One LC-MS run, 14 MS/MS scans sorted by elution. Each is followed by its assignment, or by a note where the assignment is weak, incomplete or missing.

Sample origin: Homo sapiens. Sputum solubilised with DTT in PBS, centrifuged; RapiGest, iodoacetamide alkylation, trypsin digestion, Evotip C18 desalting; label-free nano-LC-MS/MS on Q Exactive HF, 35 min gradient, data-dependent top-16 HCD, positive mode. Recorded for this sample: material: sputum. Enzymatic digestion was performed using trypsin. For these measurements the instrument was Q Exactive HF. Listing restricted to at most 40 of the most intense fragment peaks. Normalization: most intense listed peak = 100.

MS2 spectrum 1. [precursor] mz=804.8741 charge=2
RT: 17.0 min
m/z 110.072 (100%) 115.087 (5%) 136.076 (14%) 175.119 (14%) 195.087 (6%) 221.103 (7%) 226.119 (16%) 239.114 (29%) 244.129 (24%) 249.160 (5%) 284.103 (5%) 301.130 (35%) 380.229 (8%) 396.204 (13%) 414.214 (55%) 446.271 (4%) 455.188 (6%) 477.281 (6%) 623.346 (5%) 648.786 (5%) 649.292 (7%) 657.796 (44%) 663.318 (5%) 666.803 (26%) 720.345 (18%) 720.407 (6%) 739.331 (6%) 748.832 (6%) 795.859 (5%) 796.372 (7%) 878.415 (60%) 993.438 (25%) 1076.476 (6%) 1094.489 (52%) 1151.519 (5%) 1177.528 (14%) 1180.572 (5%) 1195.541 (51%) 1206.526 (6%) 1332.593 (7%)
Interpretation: IYHTTDGTGGC(+57.02)ISAR (very strong, 99%)
Modified residues: carbamidomethylation on C11
Calculated monoisotopic mass: 1607.7362 Da
Error: -1.6 ppm
Bonds covered: 9 of 14
From protein: Mucin-5AC (MUC5AC, P98088)
Observed mass: 1607.734 Da
What each peak is: 110.072 imm H, 878.415 y9, 414.214 b3, 1094.489 y11, 1195.541 y12, 657.796 y13-18^2, 301.130 YH internal, 239.114 HT internal, 666.803 y13^2, 993.438 y10, 720.345 y7, 175.119 y1, 136.076 imm Y, 1177.528 y12-18, 396.204 b3-18, 221.103 HT-18 internal, 1332.593 y13, 1076.476 y11-18, 455.188 HTTD internal, 739.331 y14-18^2, 663.318 y6, 249.160 a2, 446.271 y4

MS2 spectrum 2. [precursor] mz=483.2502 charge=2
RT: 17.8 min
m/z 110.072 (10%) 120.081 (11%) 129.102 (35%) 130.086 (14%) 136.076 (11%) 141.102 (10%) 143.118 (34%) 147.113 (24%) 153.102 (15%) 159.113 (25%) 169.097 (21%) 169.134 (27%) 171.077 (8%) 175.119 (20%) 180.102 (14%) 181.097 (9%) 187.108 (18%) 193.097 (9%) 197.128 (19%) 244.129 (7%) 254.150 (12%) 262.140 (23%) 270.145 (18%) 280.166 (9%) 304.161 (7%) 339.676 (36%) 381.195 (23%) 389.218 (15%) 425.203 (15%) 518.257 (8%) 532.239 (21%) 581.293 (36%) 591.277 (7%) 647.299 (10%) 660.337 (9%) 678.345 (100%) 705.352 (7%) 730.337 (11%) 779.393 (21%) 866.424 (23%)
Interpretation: VSTPVGYDK (very strong, 98%)
Modified residues: none
Calculated monoisotopic mass: 964.4866 Da
Error: -0.7 ppm
Bonds covered: 7 of 8
From protein: Beta-microseminoprotein (MSMB, P08118)
Observed mass: 964.486 Da
What each peak is: 678.345 y6, 581.293 y5, 339.676 y6^2, 129.102 y1-18, 169.134 PV-28 internal, 159.113 a2, 147.113 y1, 262.140 y2, 381.195 y7-18^2, 866.424 y8, 532.239 PVGYD internal, 779.393 y7, 169.097 b2-18, 197.128 PV internal, 187.108 b2, 270.145 b3-18, 425.203 y3, 130.086 y1-17, 254.150 PVG internal, 136.076 imm Y, 660.337 y6-18, 244.129 y2-18

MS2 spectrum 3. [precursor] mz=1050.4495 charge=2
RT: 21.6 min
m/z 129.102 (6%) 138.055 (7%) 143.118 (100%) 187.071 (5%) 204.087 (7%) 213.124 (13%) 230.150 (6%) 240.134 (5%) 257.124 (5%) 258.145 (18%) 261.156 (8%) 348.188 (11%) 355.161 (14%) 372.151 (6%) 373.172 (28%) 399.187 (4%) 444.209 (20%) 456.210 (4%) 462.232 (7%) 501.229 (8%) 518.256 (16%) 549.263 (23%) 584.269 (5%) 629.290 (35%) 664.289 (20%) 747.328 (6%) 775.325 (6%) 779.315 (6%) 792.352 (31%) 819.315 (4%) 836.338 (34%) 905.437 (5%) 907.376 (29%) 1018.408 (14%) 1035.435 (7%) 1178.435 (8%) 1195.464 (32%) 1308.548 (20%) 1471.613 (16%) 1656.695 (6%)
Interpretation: (+57.02)-LSDAGQYLC(+57.02)QAGDDSNSNK (moderate, 75%)
Observed mass: 2098.884 Da
What each peak is: 143.118 a1, 629.290 b6, 836.338 y8, 1195.464 y11, 792.352 b7, 907.376 y9, 373.172 b3, 549.263 y5, 664.289 y6, 444.209 b4, 1308.548 y12, 258.145 b2, 1471.613 y13, 1018.408 y10-17, 355.161 b3-18, 348.188 y3, 261.156 y2, 1178.435 y11-17, 501.229 b5, 1035.435 y10, 462.232 y4, 230.150 a2, 779.315 y7, 372.151 DAGQ internal, 129.102 y1-18, 1656.695 y15, 775.325 b7-17, 240.134 b2-18, 257.124 AGQ internal, 905.437 b8, 187.071 DA internal, 819.315 y8-17

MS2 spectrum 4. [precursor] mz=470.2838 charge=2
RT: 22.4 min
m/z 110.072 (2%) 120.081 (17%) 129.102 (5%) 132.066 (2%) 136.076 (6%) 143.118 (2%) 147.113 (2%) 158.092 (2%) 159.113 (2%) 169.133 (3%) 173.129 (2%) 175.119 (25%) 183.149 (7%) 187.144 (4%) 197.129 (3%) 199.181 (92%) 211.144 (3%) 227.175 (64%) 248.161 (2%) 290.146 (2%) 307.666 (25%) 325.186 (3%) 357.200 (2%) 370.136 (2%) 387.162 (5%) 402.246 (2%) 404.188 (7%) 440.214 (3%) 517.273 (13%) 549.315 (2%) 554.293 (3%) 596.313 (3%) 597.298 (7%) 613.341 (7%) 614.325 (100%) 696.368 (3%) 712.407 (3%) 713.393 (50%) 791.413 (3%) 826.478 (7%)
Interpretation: IIVPLNN(+0.98)R (very strong, 99%)
Modified residues: deamidation on N7
Calculated monoisotopic mass: 938.5549 Da
Error: -2.0 ppm
Bonds covered: 7 of 7
From protein: Immunoglobulin J chain (JCHAIN, P01591)
Observed mass: 938.553 Da
What each peak is: 614.325 y5, 199.181 a2, 227.175 b2, 713.393 y6, 175.119 y1, 307.666 y5^2, 517.273 y4, 597.298 y5-17, 826.478 y7, 183.149 PL-28 internal, 404.188 y3, 387.162 y3-17, 696.368 y6-17, 211.144 PL internal, 325.186 PLN internal, 169.133 VP-28 internal, 197.129 VP internal, 440.214 PLNN(+0.98) internal, 158.092 y1-17, 357.200 y6^2, 290.146 y2

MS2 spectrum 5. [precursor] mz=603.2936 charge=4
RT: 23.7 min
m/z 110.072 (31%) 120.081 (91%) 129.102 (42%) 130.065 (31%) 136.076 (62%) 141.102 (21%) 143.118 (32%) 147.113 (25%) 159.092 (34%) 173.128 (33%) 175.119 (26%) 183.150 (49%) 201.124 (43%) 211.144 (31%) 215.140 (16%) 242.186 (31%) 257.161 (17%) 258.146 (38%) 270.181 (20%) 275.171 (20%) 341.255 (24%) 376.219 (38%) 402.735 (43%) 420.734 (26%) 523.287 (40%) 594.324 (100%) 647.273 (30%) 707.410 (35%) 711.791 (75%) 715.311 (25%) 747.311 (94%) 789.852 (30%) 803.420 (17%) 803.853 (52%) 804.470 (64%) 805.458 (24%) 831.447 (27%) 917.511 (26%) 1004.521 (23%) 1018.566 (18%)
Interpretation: KGDTFSC(+57.02)M(+15.99)VGH(+57.02)EALPLAFTQK (weak, 40%) / (+57.02)-KGDTFSC(+57.02)M(+15.99)VGHEALPLAFTQK (very weak, 25%) / KGD(+57.02)TFSC(+57.02)M(+15.99)VGHEALPLAFTQK (very weak, 5%)
Observed mass: 2409.145 Da
What each peak is for the leading candidate: 594.324 y5, 747.311 b13^2, 120.081 imm F, 711.791 b12^2, 803.853 b14^2, 183.150 LP-28 internal, 402.735 y7^2, 129.102 y1-18, 523.287 y4, 258.146 y2-17, 376.219 y3, 707.410 y6, 211.144 LP internal, 110.072 imm H, 647.273 b11^2, 147.113 y1, 275.171 y2, 257.161 y2-18

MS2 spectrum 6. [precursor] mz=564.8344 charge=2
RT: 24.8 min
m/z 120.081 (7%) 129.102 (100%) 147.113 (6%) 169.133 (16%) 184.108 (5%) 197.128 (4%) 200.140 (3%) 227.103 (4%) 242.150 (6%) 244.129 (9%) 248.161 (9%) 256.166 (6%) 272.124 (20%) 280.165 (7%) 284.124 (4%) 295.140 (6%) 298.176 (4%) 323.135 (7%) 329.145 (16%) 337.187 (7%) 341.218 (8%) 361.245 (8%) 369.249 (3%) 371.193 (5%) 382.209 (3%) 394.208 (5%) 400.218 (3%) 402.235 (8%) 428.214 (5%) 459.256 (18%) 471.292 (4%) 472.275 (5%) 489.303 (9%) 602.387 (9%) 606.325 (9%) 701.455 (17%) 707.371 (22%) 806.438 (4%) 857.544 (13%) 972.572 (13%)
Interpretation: (+57.02)-VDGVVIQLTK (strong, 85%)
Modified residues: carbamidomethylation on the N-terminus
Calculated monoisotopic mass: 1127.6550 Da
Error: -0.7 ppm
Bonds covered: 9 of 9
From protein: Mucin-5AC (MUC5AC, P98088)
Observed mass: 1127.654 Da
What each peak is: 129.102 a1, 272.124 b2, 701.455 y6, 329.145 b3, 972.572 y9, 857.544 y8, 602.387 y5, 248.161 y2, 244.129 a2, 489.303 y4, 341.218 VIQ internal, 361.245 y3, 256.166 GVV internal, 242.150 IQ internal, 147.113 y1, 371.193 DGVV internal, 472.275 y4-17, 428.214 b4, 471.292 y4-18, 369.249 GVVI internal, 400.218 a4

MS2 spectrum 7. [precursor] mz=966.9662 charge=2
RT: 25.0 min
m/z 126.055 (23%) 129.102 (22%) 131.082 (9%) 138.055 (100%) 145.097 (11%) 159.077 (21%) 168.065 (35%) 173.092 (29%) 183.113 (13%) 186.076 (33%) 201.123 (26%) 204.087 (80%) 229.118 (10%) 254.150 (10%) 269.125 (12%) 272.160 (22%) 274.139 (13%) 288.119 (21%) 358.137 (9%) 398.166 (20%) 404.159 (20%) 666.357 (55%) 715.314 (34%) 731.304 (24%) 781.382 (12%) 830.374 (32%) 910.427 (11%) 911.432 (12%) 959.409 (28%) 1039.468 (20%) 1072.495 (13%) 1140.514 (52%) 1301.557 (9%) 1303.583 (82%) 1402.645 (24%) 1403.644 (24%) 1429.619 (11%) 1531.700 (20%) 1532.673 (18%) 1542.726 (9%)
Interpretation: KC(+57.02)DPTEVELDNQIVTAT (very strong, 99%)
Modified residues: carbamidomethylation on C2
Calculated monoisotopic mass: 1931.9146 Da
Error: +1.7 ppm
Bonds covered: 8 of 16
From protein: Immunoglobulin J chain (JCHAIN, P01591)
Observed mass: 1931.918 Da
What each peak is: 715.314 b12^2, 830.374 b7, 173.092 y2-18, 959.409 b8, 731.304 b6, 272.160 VTA internal, 404.159 b3, 1072.495 b9, 274.139 y3-18, 1429.619 b12, 254.150 VTA-18 internal, 358.137 DNQ internal, 1301.557 b11, 1542.726 b13

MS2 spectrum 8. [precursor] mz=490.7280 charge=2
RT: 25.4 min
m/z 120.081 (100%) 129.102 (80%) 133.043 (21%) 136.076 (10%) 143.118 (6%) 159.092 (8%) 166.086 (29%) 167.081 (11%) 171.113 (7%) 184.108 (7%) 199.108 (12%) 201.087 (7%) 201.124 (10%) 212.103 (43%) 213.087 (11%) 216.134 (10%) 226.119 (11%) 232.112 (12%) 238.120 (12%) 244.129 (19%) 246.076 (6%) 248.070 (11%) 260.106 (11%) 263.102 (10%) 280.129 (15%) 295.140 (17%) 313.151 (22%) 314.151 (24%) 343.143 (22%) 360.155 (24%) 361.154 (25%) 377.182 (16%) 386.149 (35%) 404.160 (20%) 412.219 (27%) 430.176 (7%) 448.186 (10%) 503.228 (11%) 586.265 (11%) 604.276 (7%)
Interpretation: (+57.02)-VSC(+57.02)VTPNF (moderate, 70%)
Observed mass: 979.441 Da
What each peak is: 120.081 imm F, 129.102 a1, 212.103 PN internal, 386.149 b3-18, 166.086 y1, 412.219 VTPN internal, 361.154 C(+57.02)VT internal, 360.155 y3-17, 343.143 C(+57.02)VT-18 internal, 313.151 TPN internal, 133.043 imm C(cam), 404.160 b3, 244.129 b2, 295.140 TPN-18 internal, 377.182 y3, 280.129 y2, 232.112 C(+57.02)V-28 internal, 199.108 TP internal, 586.265 b5-18, 503.228 b4, 260.106 C(+57.02)V internal, 226.119 b2-18, 248.070 SC(+57.02) internal, 216.134 a2, 263.102 y2-17, 201.124 VT internal, 448.186 SC(+57.02)VT internal, 184.108 PN-28 internal, 171.113 TP-28 internal, 604.276 b5

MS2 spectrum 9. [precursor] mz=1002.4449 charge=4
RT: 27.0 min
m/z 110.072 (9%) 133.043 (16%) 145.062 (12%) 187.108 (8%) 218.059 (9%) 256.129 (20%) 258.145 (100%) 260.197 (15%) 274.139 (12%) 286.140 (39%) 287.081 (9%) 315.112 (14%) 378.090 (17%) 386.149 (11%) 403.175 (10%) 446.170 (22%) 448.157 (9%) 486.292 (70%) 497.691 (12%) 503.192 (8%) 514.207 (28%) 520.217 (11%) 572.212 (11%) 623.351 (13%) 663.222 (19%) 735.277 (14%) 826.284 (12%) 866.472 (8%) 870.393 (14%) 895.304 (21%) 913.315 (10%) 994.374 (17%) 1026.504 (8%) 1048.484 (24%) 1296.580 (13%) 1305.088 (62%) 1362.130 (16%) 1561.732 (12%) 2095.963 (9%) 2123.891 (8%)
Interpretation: (+57.02)-DLC(+57.02)GC(+57.02)YSVSSVLPGC(+57.02)AQPWNHGETFTC(+57.02)TAAHPELK (weak, 40%)
Observed mass: 4005.750 Da
What each peak is: 258.145 a2, 486.292 y4, 1305.088 y23^2, 286.140 b2, 514.207 PGC(+57.02)AQ internal, 1048.484 y18^2, 446.170 b3, 895.304 b7-18, 256.129 SVS-18 internal, 663.222 b5, 994.374 b8-18, 378.090 C(+57.02)GC(+57.02) internal, 133.043 imm C(cam), 260.197 y2, 870.393 y23^3, 315.112 PGC(+57.02) internal, 1296.580 y23-17^2, 623.351 y5, 826.284 b6, 274.139 SVS internal, 1561.732 y14, 145.062 a1, 386.149 PGC(+57.02)A internal, 913.315 b7, 2095.963 y18, 110.072 imm H, 218.059 C(+57.02)G internal, 187.108 SV internal, 503.192 b4, 866.472 y8, 1026.504 y9

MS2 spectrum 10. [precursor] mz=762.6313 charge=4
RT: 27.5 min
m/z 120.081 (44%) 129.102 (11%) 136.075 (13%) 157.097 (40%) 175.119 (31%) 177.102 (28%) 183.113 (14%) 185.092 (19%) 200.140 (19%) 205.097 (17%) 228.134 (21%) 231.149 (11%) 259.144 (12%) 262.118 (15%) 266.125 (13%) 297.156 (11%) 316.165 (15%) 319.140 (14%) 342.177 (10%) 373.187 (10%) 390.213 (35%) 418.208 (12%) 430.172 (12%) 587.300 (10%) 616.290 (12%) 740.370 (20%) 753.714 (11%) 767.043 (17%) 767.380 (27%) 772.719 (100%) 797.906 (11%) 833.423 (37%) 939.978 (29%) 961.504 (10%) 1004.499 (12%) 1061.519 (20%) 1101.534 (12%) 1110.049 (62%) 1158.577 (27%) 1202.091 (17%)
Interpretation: GFGGVQVSPPNENVAIH(+57.02)NPFRPWWER (moderate, 70%)
Observed mass: 3046.496 Da
What each peak is: 772.719 y18^3, 1110.049 y17^2, 120.081 imm F, 157.097 GV internal, 833.423 y12^2, 390.213 a5, 175.119 y1, 939.978 y14^2, 177.102 a2, 1158.577 y18^2, 228.134 VQ internal, 1061.519 y16^2, 740.370 y17^3, 185.092 SP internal, 200.140 VQ-28 internal, 205.097 b2, 1202.091 y19^2, 262.118 b3, 319.140 b4, 1101.534 y17-17^2, 418.208 b5, 1004.499 y15^2, 129.102 GV-28 internal, 797.906 y11^2, 587.300 y8^2, 342.177 GGVQ internal

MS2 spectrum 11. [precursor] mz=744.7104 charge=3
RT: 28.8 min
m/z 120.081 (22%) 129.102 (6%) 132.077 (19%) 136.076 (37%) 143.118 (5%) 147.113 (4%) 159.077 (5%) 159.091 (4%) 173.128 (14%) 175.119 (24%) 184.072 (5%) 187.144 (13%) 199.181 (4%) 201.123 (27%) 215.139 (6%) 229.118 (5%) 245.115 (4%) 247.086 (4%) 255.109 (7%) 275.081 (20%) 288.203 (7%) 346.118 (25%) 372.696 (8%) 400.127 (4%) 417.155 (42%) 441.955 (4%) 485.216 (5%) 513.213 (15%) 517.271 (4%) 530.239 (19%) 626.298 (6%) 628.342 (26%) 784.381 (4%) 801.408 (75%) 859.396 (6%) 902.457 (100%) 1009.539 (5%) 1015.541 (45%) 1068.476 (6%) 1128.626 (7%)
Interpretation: (+57.02)-GC(+57.02)AAILDTGTSLITGPTEEIR (strong, 85%)
Modified residues: carbamidomethylation on the N-terminus and carbamidomethylation on C2
Calculated monoisotopic mass: 2231.1104 Da
Error: -0.4 ppm
Bonds covered: 12 of 20
From protein: Napsin-A (NAPSA, O96009)
Observed mass: 2231.109 Da
What each peak is: 902.457 y8, 801.408 y7, 1015.541 y9, 417.155 b4, 201.123 SL internal, 346.118 b3, 175.119 y1, 275.081 b2, 530.239 b5, 173.128 SL-28 internal, 187.144 IT-28 internal, 372.696 y6^2, 288.203 y2, 1128.626 y10, 215.139 IT internal, 859.396 b8, 229.118 LD internal, 159.077 TG internal, 784.381 y7-17, 247.086 a2

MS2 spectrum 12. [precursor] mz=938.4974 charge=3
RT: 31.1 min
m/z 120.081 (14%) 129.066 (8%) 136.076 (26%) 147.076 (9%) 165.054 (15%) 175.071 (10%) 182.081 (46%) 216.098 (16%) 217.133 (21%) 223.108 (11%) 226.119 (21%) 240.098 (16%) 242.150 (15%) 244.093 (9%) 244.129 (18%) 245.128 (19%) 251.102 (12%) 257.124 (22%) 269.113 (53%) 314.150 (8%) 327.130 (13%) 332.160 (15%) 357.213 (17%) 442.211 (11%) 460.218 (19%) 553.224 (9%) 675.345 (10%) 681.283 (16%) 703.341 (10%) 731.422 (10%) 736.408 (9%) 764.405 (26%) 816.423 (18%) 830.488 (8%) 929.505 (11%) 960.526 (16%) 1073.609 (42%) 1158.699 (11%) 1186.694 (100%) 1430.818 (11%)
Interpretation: GSVLVNGHPVLLPFSQSGVLIQQSSSY (strong, 90%)
Modified residues: none
Calculated monoisotopic mass: 2812.4759 Da
Error: -2.0 ppm
Bonds covered: 9 of 26
From protein: Mucin-5AC (MUC5AC, P98088)
Observed mass: 2812.470 Da
What each peak is: 1186.694 b12, 269.113 y2, 182.081 y1, 1073.609 b11, 764.405 b8, 136.076 imm Y, 257.124 QQ internal, 226.119 b3-18, 217.133 PF-28 internal, 245.128 PF internal, 460.218 PFSQ internal, 244.129 b3, 357.213 b4, 960.526 b10, 681.283 y6-18, 216.098 SQ internal, 332.160 PFS internal, 242.150 IQ internal, 120.081 imm F, 251.102 y2-18, 1430.818 b14, 1158.699 a12, 175.071 SS internal, 553.224 y5-18, 736.408 a8, 147.076 SS-28 internal, 314.150 PFS-18 internal

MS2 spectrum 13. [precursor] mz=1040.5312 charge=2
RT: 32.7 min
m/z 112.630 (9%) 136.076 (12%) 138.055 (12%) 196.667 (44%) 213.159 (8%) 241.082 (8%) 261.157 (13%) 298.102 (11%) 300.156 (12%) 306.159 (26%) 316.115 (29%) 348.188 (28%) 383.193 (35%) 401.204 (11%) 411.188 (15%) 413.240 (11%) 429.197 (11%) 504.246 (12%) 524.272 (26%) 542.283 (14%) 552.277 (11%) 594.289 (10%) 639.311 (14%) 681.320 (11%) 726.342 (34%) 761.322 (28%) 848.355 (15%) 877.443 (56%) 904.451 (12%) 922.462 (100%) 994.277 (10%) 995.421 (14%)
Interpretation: EEGLILFDQIPVSSGFSKN (very strong, 99%)
Modified residues: none
Calculated monoisotopic mass: 2079.0524 Da
Error: -2.2 ppm
Bonds covered: 9 of 18
From protein: Mucin-5B (MUC5B, Q9HC84)
Observed mass: 2079.048 Da
What each peak is: 922.462 y9, 726.342 y7, 316.115 b3, 348.188 y3, 524.272 b5-18, 411.188 b4-18, 542.283 b5, 639.311 y6, 261.157 y2, 300.156 EGL internal, 504.246 LFDQ internal, 904.451 y9-18, 413.240 EGLI internal, 401.204 a4, 298.102 b3-18, 429.197 b4, 552.277 y5, 241.082 b2-18

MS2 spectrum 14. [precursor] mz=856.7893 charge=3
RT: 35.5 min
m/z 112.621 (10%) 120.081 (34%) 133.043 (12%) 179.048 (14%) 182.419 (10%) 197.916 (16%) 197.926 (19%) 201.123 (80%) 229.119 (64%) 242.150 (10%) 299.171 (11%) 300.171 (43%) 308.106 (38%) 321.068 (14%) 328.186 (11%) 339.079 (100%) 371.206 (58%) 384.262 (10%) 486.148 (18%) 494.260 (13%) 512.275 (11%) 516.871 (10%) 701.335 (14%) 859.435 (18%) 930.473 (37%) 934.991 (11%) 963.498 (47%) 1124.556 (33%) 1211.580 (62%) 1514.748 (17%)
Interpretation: DLVTTLGGALLW(+3.99)LSGHAGTQAQGAAR (weak, 40%)
Observed mass: 2567.346 Da
What each peak is: 201.123 a2, 229.119 b2, 1211.580 y13, 963.498 y20^2, 300.171 y3-17, 930.473 y10, 1124.556 y12, 859.435 y9, 1514.748 y15, 934.991 y19^2, 328.186 b3, 299.171 LGGA internal, 512.275 b5-18, 242.150 GAL internal